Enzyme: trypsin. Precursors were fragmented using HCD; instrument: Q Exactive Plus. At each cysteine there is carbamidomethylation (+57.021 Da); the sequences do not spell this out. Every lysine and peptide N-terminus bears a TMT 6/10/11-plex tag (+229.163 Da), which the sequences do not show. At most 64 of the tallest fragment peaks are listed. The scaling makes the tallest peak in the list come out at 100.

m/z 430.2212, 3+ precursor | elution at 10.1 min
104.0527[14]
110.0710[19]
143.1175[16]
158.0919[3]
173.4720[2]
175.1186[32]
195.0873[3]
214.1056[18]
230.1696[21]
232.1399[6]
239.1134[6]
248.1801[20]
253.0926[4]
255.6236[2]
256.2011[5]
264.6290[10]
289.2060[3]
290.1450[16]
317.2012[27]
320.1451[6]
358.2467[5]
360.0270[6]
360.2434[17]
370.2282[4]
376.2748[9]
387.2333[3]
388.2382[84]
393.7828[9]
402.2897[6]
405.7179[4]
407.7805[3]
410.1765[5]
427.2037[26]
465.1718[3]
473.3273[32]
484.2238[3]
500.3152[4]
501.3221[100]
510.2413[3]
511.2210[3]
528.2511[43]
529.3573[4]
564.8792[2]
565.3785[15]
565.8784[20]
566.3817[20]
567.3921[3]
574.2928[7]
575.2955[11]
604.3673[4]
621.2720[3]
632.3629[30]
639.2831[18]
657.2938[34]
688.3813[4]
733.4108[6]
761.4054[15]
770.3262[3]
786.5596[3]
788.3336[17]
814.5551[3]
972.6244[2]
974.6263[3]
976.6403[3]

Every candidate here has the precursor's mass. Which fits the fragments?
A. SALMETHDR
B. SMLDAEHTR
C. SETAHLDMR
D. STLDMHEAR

A, which is SALMETHDR.

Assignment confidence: high, 99%
Peak identities: 501.3221 is b3, 388.2382 is b2, 528.2511 is y4, 657.2938 is y5, 175.1186 is y1, 473.3273 is a3, 632.3629 is b4, 317.2012 is b1, 427.2037 is y3, 230.1696 is tag ion, 110.0710 is Imm-H, 639.2831 is y5-H2O, 214.1056 is y3++, 360.2434 is a2, 788.3336 is y6, 290.1450 is y2, 761.4054 is b5, 104.0527 is Imm-M, 264.6290 is y4++, 320.1451 is y5-H2O++, 239.1134 is int TH, 733.4108 is a5, 410.1765 is y3-NH3, 604.3673 is a4, 253.0926 is int HD, 370.2282 is b2-H2O, 158.0919 is y1-NH3, 289.2060 is a1, 511.2210 is y4-NH3, 510.2413 is y4-H2O, 770.3262 is y6-H2O, 255.6236 is y4-H2O++